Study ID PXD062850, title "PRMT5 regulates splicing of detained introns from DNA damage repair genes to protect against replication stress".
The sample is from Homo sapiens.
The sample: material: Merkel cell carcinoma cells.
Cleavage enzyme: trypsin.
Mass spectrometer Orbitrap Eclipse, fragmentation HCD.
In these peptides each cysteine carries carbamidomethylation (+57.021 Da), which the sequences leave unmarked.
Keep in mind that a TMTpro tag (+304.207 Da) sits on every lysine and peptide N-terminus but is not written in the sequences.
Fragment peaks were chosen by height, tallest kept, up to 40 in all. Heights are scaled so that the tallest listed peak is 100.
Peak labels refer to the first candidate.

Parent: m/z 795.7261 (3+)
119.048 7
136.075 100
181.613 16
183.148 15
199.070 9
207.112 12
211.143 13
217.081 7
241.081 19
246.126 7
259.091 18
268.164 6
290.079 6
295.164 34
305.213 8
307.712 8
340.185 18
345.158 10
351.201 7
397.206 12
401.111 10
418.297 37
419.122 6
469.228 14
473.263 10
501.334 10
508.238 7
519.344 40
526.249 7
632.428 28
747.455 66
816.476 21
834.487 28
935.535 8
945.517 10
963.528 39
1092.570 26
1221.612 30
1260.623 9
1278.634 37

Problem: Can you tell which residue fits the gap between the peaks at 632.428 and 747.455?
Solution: Subtraction gives 115.027, which matches the residue mass of aspartate (D) (115.027).

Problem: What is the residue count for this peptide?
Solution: Length: 18 residues.

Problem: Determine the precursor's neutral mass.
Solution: It is 2384.156 Da, since (m/z − 1.00728) × 3 gives that value.

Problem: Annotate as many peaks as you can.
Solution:
295.164	y(2)
418.297	b(1)
519.344	b(2)
632.428	b(3)
747.455	b(4)
834.487	b(5)
963.528	b(6)
1092.570	b(7)
1221.612	b(8)
1278.634	b(9)
501.334	b(2)-H2O
816.476	b(5)-H2O
945.517	b(6)-H2O
1260.623	b(9)-H2O
935.535	a(6)
183.148	PL-CO internal
199.070	SE-H2O internal
211.143	PL internal
217.081	SE internal
241.081	EE-H2O internal
259.091	EE internal
268.164	GPL internal
290.079	EC internal
340.185	PLE internal
345.158	CLA internal
397.206	EGPL internal
401.111	EEC-H2O internal
419.122	EEC internal
469.228	PLEE internal
136.075	immonium Y
305.213	cleaved tag

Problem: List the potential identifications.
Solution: LTLDSEEEGPLEECLAYL - confident

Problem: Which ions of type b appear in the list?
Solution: b1, b2, b3, b4, b5, b6, b7, b8 and b9.

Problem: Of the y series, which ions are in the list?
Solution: y2.

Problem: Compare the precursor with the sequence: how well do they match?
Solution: Calculation gives m/z 795.7283, hence an error of -2.7 ppm.